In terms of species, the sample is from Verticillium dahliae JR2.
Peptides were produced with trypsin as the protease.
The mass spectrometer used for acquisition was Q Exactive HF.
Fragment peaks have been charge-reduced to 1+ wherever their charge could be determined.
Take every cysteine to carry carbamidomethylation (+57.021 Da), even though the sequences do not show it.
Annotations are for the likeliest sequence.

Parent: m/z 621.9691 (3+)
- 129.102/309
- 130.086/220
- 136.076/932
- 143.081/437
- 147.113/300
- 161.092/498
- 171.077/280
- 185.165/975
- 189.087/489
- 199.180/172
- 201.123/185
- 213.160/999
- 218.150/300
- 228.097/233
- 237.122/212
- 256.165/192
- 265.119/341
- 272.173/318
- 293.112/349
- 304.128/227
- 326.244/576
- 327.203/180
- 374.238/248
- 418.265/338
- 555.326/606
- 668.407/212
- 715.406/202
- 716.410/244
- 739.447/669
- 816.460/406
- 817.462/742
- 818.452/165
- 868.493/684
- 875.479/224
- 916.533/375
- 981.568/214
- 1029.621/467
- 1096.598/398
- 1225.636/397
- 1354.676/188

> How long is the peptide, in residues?
17 amino acid residues.

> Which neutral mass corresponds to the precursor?
(m/z − 1.00728) × 3 = 1862.885 Da.

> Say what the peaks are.
129.102 → y1-H2O
130.086 → y1-NH3
136.076 → imm(Y)
147.113 → y1
161.092 → a2
171.077 → b2-H2O
189.087 → b2
201.123 → y2-NH3
218.150 → y2
228.097 → b3-H2O
237.122 → int(TY-CO)
265.119 → int(TY)
293.112 → int(YE)
418.265 → y4
555.326 → y5
668.407 → y6
739.447 → y7
868.493 → y8
981.568 → y9
1096.598 → y10
1225.636 → y11
1354.676 → y12

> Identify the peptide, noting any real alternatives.
STGTYEEDLEALHSIAK
Probability: 99%
Lower-ranked matches: none found

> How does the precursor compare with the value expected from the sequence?
Theoretical m/z = 621.9705, thus error = -2.3 ppm.

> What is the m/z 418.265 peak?
The peak at m/z 418.265 comes from y4, that is, the last 4 residues (SIAK), charge 1+.